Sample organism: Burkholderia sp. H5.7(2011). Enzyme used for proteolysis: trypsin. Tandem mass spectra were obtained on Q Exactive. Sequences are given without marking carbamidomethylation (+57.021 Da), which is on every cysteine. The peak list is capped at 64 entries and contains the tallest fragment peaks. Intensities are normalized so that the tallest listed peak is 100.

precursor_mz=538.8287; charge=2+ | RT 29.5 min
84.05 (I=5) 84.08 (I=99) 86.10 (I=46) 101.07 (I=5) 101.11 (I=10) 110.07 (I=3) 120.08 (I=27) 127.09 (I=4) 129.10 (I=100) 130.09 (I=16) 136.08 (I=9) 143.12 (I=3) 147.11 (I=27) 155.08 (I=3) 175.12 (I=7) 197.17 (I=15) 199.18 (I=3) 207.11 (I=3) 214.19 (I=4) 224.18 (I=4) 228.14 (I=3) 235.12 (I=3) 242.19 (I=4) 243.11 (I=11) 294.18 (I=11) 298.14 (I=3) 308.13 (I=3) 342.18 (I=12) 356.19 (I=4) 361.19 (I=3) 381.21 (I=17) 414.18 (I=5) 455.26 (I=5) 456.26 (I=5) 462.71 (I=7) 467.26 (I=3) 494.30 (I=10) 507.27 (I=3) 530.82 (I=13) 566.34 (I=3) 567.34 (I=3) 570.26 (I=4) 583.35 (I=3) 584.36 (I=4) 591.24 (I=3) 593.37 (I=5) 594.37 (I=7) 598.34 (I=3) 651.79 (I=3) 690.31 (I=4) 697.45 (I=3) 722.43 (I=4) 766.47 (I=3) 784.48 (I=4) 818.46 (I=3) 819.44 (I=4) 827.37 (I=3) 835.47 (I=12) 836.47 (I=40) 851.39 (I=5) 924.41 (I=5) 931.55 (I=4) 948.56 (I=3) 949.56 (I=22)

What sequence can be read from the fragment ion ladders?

For the precursor at m/z 538.8287 in charge state 2+, the neutral mass is 1075.643 Da.

y series read C-terminus first; origin at water plus a proton (19.018):
y1 147.11: +128.09 = K
y2 294.18: +147.07 = F
y3 381.21: +87.03 = S
y4 494.30: +113.09 = L/I
y5 593.37: +99.07 = V
y7 835.47: +242.10 = tentatively N + Q, order unknown
y8 948.56: +113.09 = L/I
From the final y ion to the whole peptide (MH+): 128.09 = K

b series read N-terminus first; origin at a proton (1.007):
b2 242.19: +241.18 = tentatively K + L/I, order unknown
b ion 583.35: +341.16 = a gap, not read here

Sequence with mass gaps: KL[242.10 Da]VLSFK. Each L may be isoleucine.

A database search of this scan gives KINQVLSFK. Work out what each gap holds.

The gap of 242.10 is NQ, calculated 242.102.
Peptide mass: 1075.639 Da (calculated).

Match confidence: near certain
Identified fragments: 84.05 [imm Q-NH3], 84.08 [imm K-NH3], 86.10 [imm L/I], 101.07 [imm Q], 101.11 [a1], 120.08 [imm F], 129.10 [y1-H2O], 130.09 [y1-NH3], 147.11 [y1], 214.19 [a2], 224.18 [b2-H2O], 242.19 [b2], 294.18 [y2], 342.18 [internal-NQV], 356.19 [internal-INQ], 381.21 [y3], 455.26 [internal-INQV], 467.26 [b4-NH3], 494.30 [y4], 566.34 [b5-NH3], 583.35 [b5], 593.37 [y5], 835.47 [y7], 948.56 [y8]